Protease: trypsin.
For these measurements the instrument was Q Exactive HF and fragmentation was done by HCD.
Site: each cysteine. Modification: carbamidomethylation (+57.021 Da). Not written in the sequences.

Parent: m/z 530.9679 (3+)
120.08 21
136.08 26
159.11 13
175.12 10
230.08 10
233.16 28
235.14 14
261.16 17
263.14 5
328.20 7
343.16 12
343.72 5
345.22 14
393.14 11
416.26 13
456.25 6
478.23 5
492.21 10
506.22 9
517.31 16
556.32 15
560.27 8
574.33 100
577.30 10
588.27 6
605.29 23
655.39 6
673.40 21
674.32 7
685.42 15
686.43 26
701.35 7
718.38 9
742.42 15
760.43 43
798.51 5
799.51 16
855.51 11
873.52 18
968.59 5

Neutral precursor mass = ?
1589.882 Da = 3 × (m/z − 1.00728).

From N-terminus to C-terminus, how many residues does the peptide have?
It has 15 residues.

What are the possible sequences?
1) VYDNILLSVGTAGIR | 0.99

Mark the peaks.
- 574.33: y(6)
- 760.43: y(8)
- 136.08: Imm-Y
- 605.29: b(5)
- 673.40: y(7)
- 873.52: y(9)
- 517.31: y(5)
- 556.32: y(6)-H2O
- 742.42: y(8)-H2O
- 345.22: y(3)
- 235.14: a(2)
- 416.26: y(4)
- 343.16: internal DNI
- 855.51: y(9)-H2O
- 393.14: internal YDN
- 230.08: internal DN
- 577.30: a(5)
- 175.12: y(1)
- 492.21: b(4)
- 718.38: b(6)
- 506.22: internal YDNI
- 701.35: b(6)-NH3
- 328.20: y(3)-NH3
- 588.27: b(5)-NH3
- 456.25: internal DNIL
- 655.39: y(7)-H2O
- 968.59: y(10)-H2O
- 263.14: b(2)

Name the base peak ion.
At m/z 574.33 the ion is y(6), which denotes the last 6 residues (GTAGIR), charge 1+.

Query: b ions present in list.
b2, b4, b5 and b6.

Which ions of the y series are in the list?
y1, y3, y4, y5, y6, y7, y8 and y9.